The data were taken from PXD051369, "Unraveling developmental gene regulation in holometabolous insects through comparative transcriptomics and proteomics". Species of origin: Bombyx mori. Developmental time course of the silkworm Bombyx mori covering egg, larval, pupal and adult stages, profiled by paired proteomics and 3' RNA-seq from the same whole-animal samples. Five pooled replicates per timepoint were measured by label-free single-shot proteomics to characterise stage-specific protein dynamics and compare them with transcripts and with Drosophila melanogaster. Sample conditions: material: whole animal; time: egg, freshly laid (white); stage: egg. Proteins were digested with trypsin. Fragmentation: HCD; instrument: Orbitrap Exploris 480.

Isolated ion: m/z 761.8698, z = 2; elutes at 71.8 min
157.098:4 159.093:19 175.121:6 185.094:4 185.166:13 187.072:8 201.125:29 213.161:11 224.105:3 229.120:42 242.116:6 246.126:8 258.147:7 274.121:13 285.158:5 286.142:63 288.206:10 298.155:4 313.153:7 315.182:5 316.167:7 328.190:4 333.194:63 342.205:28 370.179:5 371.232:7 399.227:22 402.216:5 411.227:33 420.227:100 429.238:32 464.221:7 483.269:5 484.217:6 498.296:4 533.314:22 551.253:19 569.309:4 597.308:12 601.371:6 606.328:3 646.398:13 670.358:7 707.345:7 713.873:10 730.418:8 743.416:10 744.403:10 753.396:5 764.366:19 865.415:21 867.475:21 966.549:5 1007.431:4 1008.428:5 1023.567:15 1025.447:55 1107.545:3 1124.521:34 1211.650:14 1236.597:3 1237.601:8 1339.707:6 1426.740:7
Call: ADVLVC[Carbamidomethyl]TGGVSMGEK
Confidence: 0.99
Calculated mass: 1521.7167 Da; Mass error: +5.5 ppm; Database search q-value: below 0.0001; Protein match: Gephyrin (BmGphn, A0A2Z6BY24); Stretches of unproven order: A1-D2, G9-V10, M12-K15
Matched peaks: b2 = 187.072; a3 = 258.147; b3 = 286.142; internal DVL = 328.190; a4 = 371.232; b4 = 399.227; y4 = 464.221; b5 = 498.296; y5 = 551.253; y7 = 707.345; y8 = 764.366; y9 = 865.415; y10-H2O = 1007.431; y10-NH3 = 1008.428; y10 = 1025.447; y11 = 1124.521; y12 = 1237.601